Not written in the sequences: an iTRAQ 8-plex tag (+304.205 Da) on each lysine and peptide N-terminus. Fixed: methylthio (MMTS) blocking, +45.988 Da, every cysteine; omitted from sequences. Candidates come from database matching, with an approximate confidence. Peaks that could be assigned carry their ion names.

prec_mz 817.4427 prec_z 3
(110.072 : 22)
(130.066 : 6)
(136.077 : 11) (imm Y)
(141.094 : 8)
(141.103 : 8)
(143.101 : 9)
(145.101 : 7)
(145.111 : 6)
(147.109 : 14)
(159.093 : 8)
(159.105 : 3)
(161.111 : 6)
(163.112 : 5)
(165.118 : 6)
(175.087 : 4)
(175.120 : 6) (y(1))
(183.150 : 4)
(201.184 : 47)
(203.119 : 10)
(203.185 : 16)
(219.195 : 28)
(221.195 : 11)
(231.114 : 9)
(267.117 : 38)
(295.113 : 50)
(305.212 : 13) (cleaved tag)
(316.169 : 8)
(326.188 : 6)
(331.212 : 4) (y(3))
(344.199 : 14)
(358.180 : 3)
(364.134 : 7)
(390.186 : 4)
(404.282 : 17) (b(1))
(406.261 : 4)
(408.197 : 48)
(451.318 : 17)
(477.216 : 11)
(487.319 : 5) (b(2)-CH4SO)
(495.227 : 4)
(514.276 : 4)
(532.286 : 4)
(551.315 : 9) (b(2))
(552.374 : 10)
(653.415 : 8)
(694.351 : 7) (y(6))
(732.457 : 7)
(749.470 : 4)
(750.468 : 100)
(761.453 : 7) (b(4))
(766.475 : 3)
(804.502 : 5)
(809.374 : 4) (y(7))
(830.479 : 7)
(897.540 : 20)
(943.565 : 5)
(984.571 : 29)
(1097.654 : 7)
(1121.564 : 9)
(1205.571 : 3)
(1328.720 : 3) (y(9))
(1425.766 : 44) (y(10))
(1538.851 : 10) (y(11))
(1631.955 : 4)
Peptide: VM[Oxidation]PICLPSKN[Deamidated]YAEVGR isolated at M+2 (possible)
Observed mass: 2449.306 Da (M+2 peak)

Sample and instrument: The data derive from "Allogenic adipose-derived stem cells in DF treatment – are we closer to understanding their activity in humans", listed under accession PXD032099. In terms of species, the sample is from Homo sapiens. Sample details: material: wound scraping; clinical group: neuropathic diabetic foot ulcer. Digestion: trypsin. Acquisition instrument: Q Exactive. Where isotope peaks gave a fragment's charge, it was converted to its singly charged m/z.